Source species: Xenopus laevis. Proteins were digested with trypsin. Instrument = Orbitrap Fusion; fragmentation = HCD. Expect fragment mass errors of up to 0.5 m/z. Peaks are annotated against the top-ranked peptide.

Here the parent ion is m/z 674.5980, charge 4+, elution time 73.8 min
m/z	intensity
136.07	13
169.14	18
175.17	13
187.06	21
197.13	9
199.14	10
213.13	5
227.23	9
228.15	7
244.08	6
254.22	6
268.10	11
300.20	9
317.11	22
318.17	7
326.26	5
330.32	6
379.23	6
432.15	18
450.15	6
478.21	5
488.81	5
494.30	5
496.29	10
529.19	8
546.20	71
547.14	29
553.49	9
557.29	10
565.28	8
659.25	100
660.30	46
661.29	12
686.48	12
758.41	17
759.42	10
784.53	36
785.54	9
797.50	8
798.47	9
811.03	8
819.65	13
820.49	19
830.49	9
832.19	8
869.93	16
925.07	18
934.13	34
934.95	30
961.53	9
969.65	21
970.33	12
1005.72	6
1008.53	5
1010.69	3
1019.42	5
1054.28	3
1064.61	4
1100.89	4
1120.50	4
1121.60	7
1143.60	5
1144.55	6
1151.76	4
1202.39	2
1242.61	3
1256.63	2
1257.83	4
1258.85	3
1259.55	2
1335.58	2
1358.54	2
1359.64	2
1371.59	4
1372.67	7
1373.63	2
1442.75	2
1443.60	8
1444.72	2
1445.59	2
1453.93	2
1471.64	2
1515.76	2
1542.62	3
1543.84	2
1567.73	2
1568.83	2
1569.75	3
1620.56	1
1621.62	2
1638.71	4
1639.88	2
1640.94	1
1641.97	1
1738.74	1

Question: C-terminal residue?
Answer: Arginine, symbol R.

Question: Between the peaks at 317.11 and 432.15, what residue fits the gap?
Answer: The two peaks differ by 115.04; this matches aspartate (D), residue mass 115.03.

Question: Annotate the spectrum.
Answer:
175.17 → y1+
187.06 → b2+
199.14 → b4++
300.20 → b3+
317.11 → y3+
330.32 → y6++
379.23 → b4-H2O+
432.15 → y4+
478.21 → b5-H2O+
496.29 → b5+
529.19 → y5-NH3+
546.20 → y5+
547.14 → y5+ 13C
659.25 → y6+
660.30 → y6+ 13C
758.41 → y7+
759.42 → y7+ 13C
797.50 → b15++
925.07 → b18-H2O++
934.13 → b18++
969.65 → b19++
1008.53 → y19++
1143.60 → b11-H2O+
1144.55 → b11-NH3+

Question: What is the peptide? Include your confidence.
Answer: EGLPVALDKHTLGFDTGDAVLNDAAR
Match confidence: 99%
Not ruled out: n/a